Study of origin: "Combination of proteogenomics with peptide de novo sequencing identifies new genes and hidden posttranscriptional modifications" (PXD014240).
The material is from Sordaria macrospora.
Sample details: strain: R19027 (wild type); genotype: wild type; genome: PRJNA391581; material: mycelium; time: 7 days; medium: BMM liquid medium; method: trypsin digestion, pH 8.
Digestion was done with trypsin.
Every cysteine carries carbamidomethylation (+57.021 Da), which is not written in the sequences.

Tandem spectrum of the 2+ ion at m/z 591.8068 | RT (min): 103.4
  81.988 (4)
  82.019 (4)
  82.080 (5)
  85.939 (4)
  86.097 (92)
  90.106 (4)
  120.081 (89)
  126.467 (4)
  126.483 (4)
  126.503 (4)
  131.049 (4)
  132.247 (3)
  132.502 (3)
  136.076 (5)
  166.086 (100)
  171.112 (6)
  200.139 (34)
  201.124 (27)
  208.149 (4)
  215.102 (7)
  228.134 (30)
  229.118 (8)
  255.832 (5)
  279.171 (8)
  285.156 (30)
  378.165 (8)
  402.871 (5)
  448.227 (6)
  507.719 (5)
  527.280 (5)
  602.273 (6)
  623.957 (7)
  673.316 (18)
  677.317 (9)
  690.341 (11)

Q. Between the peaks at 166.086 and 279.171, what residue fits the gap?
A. The gap equals 113.085 and corresponds to leucine or isoleucine (L/I), which has a residue mass of 113.084.

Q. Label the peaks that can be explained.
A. 86.097 [immonium L/I]; 120.081 [immonium F]; 136.076 [immonium Y]; 166.086 [y1]; 171.112 [internal LG]; 200.139 [a2]; 201.124 [internal DL-CO]; 215.102 [internal VD]; 228.134 [b2]; 229.118 [internal DL]; 279.171 [y2]; 285.156 [b3]; 378.165 [internal YVD]; 527.280 [b5]; 673.316 [b6-NH3]; 690.341 [b6]

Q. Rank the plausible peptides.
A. NLGLEYVDLF
Certainty: 0.99

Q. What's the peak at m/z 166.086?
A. Ion y1 is the peak at m/z 166.086: the last residue (F), charge 1+.